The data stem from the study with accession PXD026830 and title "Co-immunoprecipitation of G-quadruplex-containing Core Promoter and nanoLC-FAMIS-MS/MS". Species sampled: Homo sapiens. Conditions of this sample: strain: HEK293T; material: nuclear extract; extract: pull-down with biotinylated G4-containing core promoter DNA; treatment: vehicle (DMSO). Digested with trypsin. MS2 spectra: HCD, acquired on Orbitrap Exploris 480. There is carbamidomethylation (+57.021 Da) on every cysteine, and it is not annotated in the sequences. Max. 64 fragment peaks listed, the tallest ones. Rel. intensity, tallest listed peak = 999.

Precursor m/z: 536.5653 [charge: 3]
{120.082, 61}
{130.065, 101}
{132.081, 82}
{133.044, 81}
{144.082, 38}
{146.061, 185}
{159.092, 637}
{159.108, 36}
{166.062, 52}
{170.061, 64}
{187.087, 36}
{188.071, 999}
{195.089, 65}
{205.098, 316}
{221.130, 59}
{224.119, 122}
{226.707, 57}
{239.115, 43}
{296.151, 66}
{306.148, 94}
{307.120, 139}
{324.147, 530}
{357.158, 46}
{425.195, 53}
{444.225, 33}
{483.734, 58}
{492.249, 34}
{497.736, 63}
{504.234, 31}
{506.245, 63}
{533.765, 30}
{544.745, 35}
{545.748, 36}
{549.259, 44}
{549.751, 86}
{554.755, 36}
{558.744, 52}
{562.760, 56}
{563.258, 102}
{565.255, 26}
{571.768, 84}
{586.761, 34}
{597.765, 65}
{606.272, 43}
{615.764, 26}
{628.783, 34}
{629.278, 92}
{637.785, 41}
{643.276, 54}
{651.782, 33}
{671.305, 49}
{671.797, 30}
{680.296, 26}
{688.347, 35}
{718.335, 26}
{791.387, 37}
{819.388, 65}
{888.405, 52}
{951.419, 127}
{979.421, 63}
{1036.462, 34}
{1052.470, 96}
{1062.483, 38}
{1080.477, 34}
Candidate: WHTGERPFMCTW
Confidence: 0.99
Could also be: n/a
Formula: C73H98N20O18S2
Theoretical neutral mass: 1606.6809 Da
Mass error: -4.3 ppm
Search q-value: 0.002
Source protein: Transcription factor Sp1 (SP1, P08047)
Termini: one end was not made by the enzyme
Order not shown by the fragments: W1-H2, G4-F8
Marked peaks: 159.09 [imm. W] | 324.15 [b2] | 205.10 [y1] | 563.26 [b9-NH3²⁺] | 306.15 [y2] | 571.77 [b9²⁺] | 133.04 [imm. C(cam)] | 296.15 [a2] | 497.74 [b8-NH3²⁺] | 506.25 [b8²⁺] | 120.08 [imm. F] | 562.76 [b9-H2O²⁺] | 425.20 [b3] | 187.09 [y1-H2O] | 444.23 [internal-TGER] | 651.78 [b10²⁺]